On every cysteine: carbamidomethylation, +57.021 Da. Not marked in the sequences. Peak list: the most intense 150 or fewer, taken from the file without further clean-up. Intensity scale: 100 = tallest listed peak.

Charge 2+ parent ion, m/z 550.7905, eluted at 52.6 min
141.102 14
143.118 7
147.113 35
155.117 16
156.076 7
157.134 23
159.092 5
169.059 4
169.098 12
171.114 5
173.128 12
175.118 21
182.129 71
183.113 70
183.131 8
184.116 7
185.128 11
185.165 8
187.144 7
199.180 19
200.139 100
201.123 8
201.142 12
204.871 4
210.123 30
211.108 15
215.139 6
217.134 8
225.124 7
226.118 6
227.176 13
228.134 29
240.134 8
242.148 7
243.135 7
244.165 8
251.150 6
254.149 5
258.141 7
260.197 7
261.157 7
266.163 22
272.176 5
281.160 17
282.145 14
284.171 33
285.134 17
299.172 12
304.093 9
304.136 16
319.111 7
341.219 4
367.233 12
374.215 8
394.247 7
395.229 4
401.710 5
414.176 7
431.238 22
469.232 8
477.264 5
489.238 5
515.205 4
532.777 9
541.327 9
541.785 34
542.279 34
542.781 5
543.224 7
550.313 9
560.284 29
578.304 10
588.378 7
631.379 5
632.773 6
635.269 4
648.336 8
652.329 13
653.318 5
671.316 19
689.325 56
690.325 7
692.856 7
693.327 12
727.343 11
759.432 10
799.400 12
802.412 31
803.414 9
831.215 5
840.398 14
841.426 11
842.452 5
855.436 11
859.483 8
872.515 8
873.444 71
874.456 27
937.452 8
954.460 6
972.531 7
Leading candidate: QVALEEFHK, 99%
Formula: C50H77N13O15; Theoretical neutral mass: 1099.5662 Da; Matched intensity: 56%; Cleavages seen: 8 of 8; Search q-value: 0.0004; Protein: Retinoic acid receptor responder protein 2 (RARRES2, Q29RS5); Residues: 31-39; Taxon: Bos taurus; Precursor neutral mass: 1099.566 Da; Specificity: one end was not made by the enzyme
Fragment assignments: 200.139 (a2) | 873.444 (y7) | 689.325 (y5) | 147.113 (y1) | 542.279 (parent-NH3++) | 541.785 (parent-H2O++) | 284.171 (y2) | 802.412 (y6) | 210.123 (b2-H2O) | 228.134 (b2) | 560.284 (y4) | 157.134 (int AL-CO) | 266.163 (y2-H2O) | 431.238 (y3) | 671.316 (y5-H2O) | 285.134 (int FH) | 281.160 (b3-H2O) | 211.108 (b2-NH3) | 282.145 (b3-NH3) | 652.329 (b6-H2O) | 201.142 (a2 M+1) | 799.400 (b7-H2O) | 299.172 (b3) | 855.436 (y7-H2O) | 185.128 (int AL) | 803.414 (y6 M+1) | 469.232 (b8-NH3++) | 937.452 (b8-NH3) | 243.135 (int LE) | 225.124 (int LE-H2O) | 972.531 (y8) | 394.247 (b4-H2O) | 414.176 (int EFH) | 690.325 (y5 M+1) | 143.118 (int VA-CO) | 543.224 (int EEFH) | 954.460 (b8) | 215.139 (int LE-CO) | 542.781 (parent-NH3++ M+1) | 401.710 (y6++) | 171.114 (int VA) | 653.318 (b6-NH3) | 395.229 (b4-NH3)

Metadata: The sample is from Bos taurus. Protein cleavage by trypsin. Acquisition details: instrument Q Exactive HF, fragmentation HCD.